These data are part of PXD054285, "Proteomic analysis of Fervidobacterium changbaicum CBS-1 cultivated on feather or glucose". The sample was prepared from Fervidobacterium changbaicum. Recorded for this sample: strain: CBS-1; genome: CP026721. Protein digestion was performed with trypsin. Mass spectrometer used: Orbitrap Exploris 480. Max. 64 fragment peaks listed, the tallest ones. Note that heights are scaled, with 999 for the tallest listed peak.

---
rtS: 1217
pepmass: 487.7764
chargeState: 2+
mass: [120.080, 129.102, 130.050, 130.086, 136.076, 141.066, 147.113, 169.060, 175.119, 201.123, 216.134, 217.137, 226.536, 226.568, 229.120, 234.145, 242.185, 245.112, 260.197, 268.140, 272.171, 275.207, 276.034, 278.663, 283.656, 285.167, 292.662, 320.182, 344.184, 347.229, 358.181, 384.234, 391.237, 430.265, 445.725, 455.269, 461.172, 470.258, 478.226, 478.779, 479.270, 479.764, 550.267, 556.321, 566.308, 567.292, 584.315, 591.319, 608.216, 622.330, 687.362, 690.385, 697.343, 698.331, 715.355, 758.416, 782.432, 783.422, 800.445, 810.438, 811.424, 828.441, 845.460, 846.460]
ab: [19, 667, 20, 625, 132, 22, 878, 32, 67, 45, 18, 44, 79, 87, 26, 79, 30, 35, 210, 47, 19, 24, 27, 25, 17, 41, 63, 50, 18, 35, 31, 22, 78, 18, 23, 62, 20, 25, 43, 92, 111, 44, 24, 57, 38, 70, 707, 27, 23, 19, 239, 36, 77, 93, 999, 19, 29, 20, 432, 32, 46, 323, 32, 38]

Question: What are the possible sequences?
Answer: QRVAEMIK
Reliability: 99%

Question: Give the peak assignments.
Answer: y1+ = 147.11 | y2+ = 260.20 | y3+ = 391.24 | y5+ = 591.32 | y6+ = 690.39 | b2+ = 285.17 | b3+ = 384.23 | b4+ = 455.27 | b5+ = 584.32 | b5++ = 292.66 | b6+ = 715.36 | b6++ = 358.18 | b7+ = 828.44 | y1-H2O+ = 129.10 | y1-NH3+ = 130.09 | y2-H2O+ = 242.19 | b2-NH3+ = 268.14 | b5-H2O+ = 566.31 | b5-NH3+ = 567.29 | b5-H2O++ = 283.66 | b6-H2O+ = 697.34 | b6-NH3+ = 698.33 | a5+ = 556.32 | a6+ = 687.36 | a7+ = 800.45

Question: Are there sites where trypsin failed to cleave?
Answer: The count is 1, after R2.

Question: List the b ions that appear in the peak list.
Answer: b2, b3, b4, b5, b6 and b7.

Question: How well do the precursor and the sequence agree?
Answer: Theoretical m/z 487.7762; mass error +0.4 ppm.